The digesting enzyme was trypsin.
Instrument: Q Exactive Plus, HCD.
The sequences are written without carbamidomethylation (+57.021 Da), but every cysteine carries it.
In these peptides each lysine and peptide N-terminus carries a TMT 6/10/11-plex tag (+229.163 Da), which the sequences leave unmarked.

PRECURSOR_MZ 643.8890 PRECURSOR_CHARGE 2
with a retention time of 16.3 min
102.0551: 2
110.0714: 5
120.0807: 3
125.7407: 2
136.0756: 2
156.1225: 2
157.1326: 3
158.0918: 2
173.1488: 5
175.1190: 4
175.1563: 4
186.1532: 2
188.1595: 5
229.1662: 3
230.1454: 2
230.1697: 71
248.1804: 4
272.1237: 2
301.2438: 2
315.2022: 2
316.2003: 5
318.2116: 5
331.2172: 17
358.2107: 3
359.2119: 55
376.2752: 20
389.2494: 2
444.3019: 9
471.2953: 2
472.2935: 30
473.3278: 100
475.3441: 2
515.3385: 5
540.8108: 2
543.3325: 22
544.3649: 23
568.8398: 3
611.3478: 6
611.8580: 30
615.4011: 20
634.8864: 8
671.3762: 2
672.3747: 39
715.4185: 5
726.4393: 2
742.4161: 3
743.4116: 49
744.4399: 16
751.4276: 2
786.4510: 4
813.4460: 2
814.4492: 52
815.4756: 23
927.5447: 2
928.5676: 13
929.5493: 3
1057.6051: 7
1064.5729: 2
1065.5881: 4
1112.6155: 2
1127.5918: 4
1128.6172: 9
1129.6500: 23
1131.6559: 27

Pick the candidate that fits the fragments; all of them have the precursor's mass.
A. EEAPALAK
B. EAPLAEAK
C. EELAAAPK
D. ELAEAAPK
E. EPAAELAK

Which one? D, ELAEAAPK.

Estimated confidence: 99%
Identified fragments:
y1	376.2752
y2	473.3278
y3	544.3649
y4	615.4011
y5	744.4399
y6	815.4756
y7	928.5676
b1	359.2119
b2	472.2935
b3	543.3325
b4	672.3747
b5	743.4116
b6	814.4492
y5-H2O	726.4393
a1	331.2172
a2	444.3019
a3	515.3385
a5	715.4185
a6	786.4510
precursor-H2O++	634.8864
int(AEA)	272.1237
E immonium	102.0551
whole tag	230.1697